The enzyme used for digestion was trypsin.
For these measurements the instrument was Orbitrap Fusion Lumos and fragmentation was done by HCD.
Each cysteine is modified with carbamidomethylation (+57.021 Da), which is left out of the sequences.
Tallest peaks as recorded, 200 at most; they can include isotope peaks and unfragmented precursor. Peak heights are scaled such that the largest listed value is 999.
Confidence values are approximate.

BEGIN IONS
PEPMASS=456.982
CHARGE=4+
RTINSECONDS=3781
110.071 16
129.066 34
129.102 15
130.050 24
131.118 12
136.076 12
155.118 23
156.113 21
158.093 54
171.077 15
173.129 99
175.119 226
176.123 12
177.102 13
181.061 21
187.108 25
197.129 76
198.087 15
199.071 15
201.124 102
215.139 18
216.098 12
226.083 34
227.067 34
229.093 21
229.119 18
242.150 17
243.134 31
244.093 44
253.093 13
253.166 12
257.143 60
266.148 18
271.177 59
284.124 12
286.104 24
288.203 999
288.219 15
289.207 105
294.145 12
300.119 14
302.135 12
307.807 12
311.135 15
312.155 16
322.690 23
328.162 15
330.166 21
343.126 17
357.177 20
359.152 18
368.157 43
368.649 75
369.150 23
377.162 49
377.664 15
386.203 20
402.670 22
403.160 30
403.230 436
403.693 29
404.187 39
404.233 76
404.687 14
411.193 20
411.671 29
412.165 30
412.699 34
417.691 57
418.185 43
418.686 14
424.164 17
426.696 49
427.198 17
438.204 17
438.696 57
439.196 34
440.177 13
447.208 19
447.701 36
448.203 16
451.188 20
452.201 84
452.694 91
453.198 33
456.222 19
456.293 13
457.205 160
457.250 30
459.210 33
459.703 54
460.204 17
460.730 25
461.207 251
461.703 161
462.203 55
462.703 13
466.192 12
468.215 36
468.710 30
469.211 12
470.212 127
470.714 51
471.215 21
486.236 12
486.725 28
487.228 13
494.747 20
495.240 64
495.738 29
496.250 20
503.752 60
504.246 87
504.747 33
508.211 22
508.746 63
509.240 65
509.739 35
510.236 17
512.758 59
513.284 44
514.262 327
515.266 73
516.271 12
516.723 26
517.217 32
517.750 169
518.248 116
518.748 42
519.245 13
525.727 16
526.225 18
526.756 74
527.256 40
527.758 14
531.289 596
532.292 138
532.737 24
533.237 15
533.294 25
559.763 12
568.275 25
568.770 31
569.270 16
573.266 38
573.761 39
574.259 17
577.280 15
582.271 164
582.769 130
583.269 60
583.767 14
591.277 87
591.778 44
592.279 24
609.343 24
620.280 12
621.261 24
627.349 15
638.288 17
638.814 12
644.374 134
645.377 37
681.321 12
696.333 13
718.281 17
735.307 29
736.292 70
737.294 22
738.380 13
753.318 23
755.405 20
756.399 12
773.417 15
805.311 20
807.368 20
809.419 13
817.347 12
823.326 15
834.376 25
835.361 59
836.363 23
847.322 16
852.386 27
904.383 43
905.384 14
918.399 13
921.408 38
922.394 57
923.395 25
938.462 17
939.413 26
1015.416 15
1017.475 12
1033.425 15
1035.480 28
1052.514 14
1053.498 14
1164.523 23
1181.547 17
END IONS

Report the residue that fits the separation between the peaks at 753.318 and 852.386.
The gap amounts to 99.068; the matching residue is valine (V) at residue mass 99.068.

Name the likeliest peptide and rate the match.
QDKEHDVSLEIQDLR, high

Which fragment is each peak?
Imm-H 110.071, y1-NH3 158.093, internal SL-CO 173.129, y1 175.119, y1 isotope 176.123, internal VS 187.108, internal SL 201.124, internal LE-CO 215.139, a2 216.098, b2-H2O 226.083, b2-NH3 227.067, internal DL 229.119, internal IQ 242.150, internal LE 243.134, b2 244.093, internal HD 253.093, y4-H2O++ 257.143, y4++ 266.148, y2-NH3 271.177, internal DVS-H2O 284.124, y2 288.203, y2 isotope 289.207, internal DVS 302.135, b5-NH3++ 311.135, internal SLE-H2O 312.155, y5++ 322.690, internal SLE 330.166, internal IQD 357.177, b6-H2O++ 368.157, b6-NH3++ 368.649, b6-NH3++ isotope 369.150, b6++ 377.162, b6++ isotope 377.664, y3-NH3 386.203, y3 403.230, y3 isotope 404.233, b7-H2O++ 417.691, b7-NH3++ 418.185, b7-NH3++ isotope 418.686, b7++ 426.696, b7++ isotope 427.198, internal HDVS 439.196, b8-H2O++ 461.207, b8++ 470.212, b8++ isotope 470.714, b8++ 2nd isotope 471.215, y4-H2O 513.284, y4-NH3 514.262, y4-NH3 isotope 515.266, y4-NH3 2nd isotope 516.271, b9-H2O++ 517.750, b9-H2O++ isotope 518.248, b9-H2O++ 2nd isotope 518.748, b9++ 526.756, b9++ isotope 527.256, b9++ 2nd isotope 527.758, y4 531.289, y4 isotope 532.292, y4 2nd isotope 533.294, b10-H2O++ 582.271, b10-H2O++ isotope 582.769, b10-H2O++ 2nd isotope 583.269, b10-H2O++ 3rd isotope 583.767, b10++ 591.277, b10++ isotope 591.778, b10++ 2nd isotope 592.279, b5-H2O 620.280, b5-NH3 621.261, y5-NH3 627.349, b5 638.288, b11-H2O++ 638.814, y5 644.374, y5 isotope 645.377, b6-H2O 735.307, b6-NH3 736.292, b6-NH3 isotope 737.294, b6 753.318, y6-H2O 755.405, y6 773.417, b7-H2O 834.376, b7-NH3 835.361, b7-NH3 isotope 836.363, b7 852.386, b8-H2O 921.408, b8-NH3 922.394, b8-NH3 isotope 923.395, b8 939.413, b9-NH3 1035.480, b10-NH3 1164.523, b10 1181.547

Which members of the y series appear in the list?
y1, y2, y3, y4, y5 and y6.

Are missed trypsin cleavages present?
1, namely after K3.